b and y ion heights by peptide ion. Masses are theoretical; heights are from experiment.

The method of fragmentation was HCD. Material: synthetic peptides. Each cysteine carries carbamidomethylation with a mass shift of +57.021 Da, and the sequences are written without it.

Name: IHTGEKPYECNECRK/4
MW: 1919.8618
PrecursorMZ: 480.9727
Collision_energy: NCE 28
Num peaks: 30
147.113 2 y1
232.126 5 y3(2+)
251.150 39 b2
296.647 1 y4(2+)
333.682 1 b6(2+)
352.198 5 b3
409.219 1 b4
419.178 37 y9(3+)
433.684 6 y6(2+)
461.876 3 y10(3+)
463.245 8 y3
498.205 6 y7(2+)
523.898 10 y12(3+)
528.261 3 b9(2+)
538.262 8 b5
557.580 100 y13(3+)
579.737 15 y8(2+)
592.287 8 y4
603.267 29 y14(3+)
608.277 2 b10(2+)
628.263 65 y9(2+)
665.298 1 b11(2+)
666.357 3 b6
692.311 4 y10(2+)
706.330 3 y5
756.832 2 y11(2+)
785.343 5 y12(2+)
835.867 3 y13(2+)
866.361 3 y6
995.403 1 y7

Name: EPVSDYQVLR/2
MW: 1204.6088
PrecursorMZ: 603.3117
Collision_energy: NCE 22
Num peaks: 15
175.119 41 y1
227.103 4 b2
288.203 58 y2
326.171 3 b3
339.700 2 y5(2+)
387.271 42 y3
413.203 1 b4
440.730 15 y7(2+)
490.264 43 y8(2+)
515.330 45 y4
538.790 16 y9(2+)
678.393 62 y5
793.420 41 y6
880.452 100 y7
979.521 16 y8

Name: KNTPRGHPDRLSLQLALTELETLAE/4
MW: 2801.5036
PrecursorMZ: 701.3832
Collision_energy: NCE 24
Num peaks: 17
148.060 44 y1
219.098 68 y2
332.182 8 y3
433.229 4 y4
595.667 8 b16(3+)
633.362 12 b17(3+)
667.045 8 b18(3+)
710.059 80 b19(3+)
747.754 56 b20(3+)
790.768 84 b21(3+)
791.427 52 b7
824.450 100 b22(3+)
862.145 16 b23(3+)
885.824 8 b24(3+)
892.998 4 b16(2+)
949.540 4 b17(2+)
1064.585 8 b19(2+)